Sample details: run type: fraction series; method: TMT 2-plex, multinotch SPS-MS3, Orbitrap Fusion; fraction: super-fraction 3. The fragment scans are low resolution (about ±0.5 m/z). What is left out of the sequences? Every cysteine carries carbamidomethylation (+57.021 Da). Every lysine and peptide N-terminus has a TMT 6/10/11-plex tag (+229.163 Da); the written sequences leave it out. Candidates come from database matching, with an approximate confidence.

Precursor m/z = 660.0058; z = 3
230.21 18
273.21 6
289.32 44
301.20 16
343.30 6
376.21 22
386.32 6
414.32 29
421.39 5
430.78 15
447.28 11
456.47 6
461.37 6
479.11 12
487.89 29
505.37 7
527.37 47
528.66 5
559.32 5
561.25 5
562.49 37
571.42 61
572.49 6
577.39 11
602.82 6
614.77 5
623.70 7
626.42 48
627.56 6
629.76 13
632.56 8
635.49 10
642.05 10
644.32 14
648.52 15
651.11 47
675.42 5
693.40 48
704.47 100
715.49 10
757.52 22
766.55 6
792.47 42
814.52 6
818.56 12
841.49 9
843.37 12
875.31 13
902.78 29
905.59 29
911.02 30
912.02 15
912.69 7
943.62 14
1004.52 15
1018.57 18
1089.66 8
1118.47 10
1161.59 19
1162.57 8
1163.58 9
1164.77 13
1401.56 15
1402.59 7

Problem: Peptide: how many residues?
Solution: Residue count: 15.

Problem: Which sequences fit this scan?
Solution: LLDSGCENPADVFRR (prob. 99%)

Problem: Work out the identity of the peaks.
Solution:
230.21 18 ?
273.21 6 ?
289.32 44 y4^2
301.20 16 ?
343.30 6 b1
376.21 22 ?
386.32 6 ?
414.32 29 ?
421.39 5 ?
430.78 15 y7^2
447.28 11 ?
456.47 6 b2
461.37 6 y3-NH3
479.11 12 ?
487.89 29 y8^2
505.37 7 ?
527.37 47 ?
528.66 5 ?
559.32 5 y4-H2O
561.25 5 ?
562.49 37 ?
571.42 61 b3
572.49 6 b3 isotope
577.39 11 y4
602.82 6 ?
614.77 5 ?
623.70 7 ?
626.42 48 ?
627.56 6 ?
629.76 13 ?
632.56 8 y10^2
635.49 10 ?
642.05 10 ?
644.32 14 ?
648.52 15 ?
651.11 47 ?
675.42 5 y5-NH3
693.40 48 ?
704.47 100 y12^2
715.49 10 b5
757.52 22 ?
766.55 6 ?
792.47 42 ?
814.52 6 ?
818.56 12 y14^2
841.49 9 ?
843.37 12 ?
875.31 13 b6
902.78 29 b14^2
905.59 29 ?
911.02 30 ?
912.02 15 ?
912.69 7 ?
943.62 14 ?
1004.52 15 b7
1018.57 18 ?
1089.66 8 ?
1118.47 10 b8
1161.59 19 ?
1162.57 8 ?
1163.58 9 ?
1164.77 13 ?
1401.56 15 b11
1402.59 7 b11 isotope